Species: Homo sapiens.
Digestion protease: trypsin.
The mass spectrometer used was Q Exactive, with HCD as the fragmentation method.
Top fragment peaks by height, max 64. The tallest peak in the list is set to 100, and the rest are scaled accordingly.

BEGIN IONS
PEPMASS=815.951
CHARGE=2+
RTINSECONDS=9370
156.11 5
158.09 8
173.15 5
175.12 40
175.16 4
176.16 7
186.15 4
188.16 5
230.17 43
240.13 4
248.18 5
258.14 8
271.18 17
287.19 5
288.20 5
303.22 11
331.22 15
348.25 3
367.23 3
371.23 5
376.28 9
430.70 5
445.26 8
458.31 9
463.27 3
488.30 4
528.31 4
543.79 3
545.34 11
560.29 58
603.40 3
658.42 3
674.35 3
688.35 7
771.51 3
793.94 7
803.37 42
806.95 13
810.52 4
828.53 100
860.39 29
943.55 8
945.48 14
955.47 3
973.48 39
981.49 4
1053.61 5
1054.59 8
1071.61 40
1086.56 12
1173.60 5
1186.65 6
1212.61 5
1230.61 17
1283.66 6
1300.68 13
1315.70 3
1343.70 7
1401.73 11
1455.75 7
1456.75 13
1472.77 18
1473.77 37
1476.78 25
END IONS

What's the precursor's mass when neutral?
Neutral mass = 2 × (m/z − 1.00728) = 1629.887 Da.

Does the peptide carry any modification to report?
Yes. To be listed: a TMT 6/10/11-plex tag on the N-terminus.

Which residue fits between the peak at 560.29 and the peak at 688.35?
Gap: 128.06 | Match: glutamine (Q) | Residue mass: 128.06

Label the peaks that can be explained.
m/z 158.09: y1-NH3
m/z 175.12: y1
m/z 230.17: whole tag
m/z 240.13: internal ISG-H2O
m/z 258.14: internal ISG
m/z 271.18: y2-NH3
m/z 288.20: y2
m/z 303.22: a1
m/z 331.22: b1
m/z 371.23: internal GLIS
m/z 445.26: b2
m/z 458.31: y4
m/z 528.31: y5-NH3
m/z 545.34: y5
m/z 560.29: b3
m/z 658.42: y6
m/z 688.35: b4
m/z 771.51: y7
m/z 803.37: b5
m/z 806.95: prec-H2O^2+
m/z 810.52: y8-H2O
m/z 828.53: y8
m/z 860.39: b6
m/z 943.55: y9
m/z 945.48: a7
m/z 955.47: b7-H2O
m/z 973.48: b7
m/z 1053.61: y10-H2O
m/z 1054.59: y10-NH3
m/z 1071.61: y10
m/z 1086.56: b8
m/z 1173.60: b9
m/z 1186.65: y11
m/z 1212.61: b10-H2O
m/z 1230.61: b10
m/z 1283.66: y12-NH3
m/z 1300.68: y12
m/z 1315.70: a11
m/z 1343.70: b11

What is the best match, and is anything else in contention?
[TMT6plex]-TNDQDGLISGILR
Probability: 0.99

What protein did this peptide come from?
TBC1 domain family member 15 (TBC1D15, Q8TC07), residues 27 to 39.

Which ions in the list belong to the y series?
y1, y2, y4, y5, y6, y7, y8, y9, y10, y11 and y12.

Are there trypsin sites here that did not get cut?
The peptide contains none.